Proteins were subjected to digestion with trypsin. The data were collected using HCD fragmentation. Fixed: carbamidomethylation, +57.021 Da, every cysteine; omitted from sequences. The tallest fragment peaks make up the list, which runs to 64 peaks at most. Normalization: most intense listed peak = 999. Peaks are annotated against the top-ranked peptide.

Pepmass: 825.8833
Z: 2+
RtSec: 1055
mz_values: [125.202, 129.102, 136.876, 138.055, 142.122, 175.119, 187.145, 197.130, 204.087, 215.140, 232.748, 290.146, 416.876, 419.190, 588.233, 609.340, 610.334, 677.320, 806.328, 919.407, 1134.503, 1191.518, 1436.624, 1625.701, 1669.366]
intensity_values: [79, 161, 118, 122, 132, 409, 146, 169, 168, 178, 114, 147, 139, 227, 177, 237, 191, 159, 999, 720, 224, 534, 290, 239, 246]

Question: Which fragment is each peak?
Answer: 175.119 = y1 +R; 290.146 = y2 +D; 419.190 = y3 +E; 806.328 = y7; 919.407 = y8 +L; 1134.503 = y10 +SQ; 1191.518 = y11 +G; 1436.624 = y14 +SGT; 215.140 = b2 +LT; 197.130 = b2-H2O; 187.145 = a2

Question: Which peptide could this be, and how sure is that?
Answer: LTSGTGSQLGNTDEDR, probability 99%

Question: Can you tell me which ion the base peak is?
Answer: The signal at m/z 806.328 is annotated y7: the last 7 residues (GNTDEDR), charge 1+.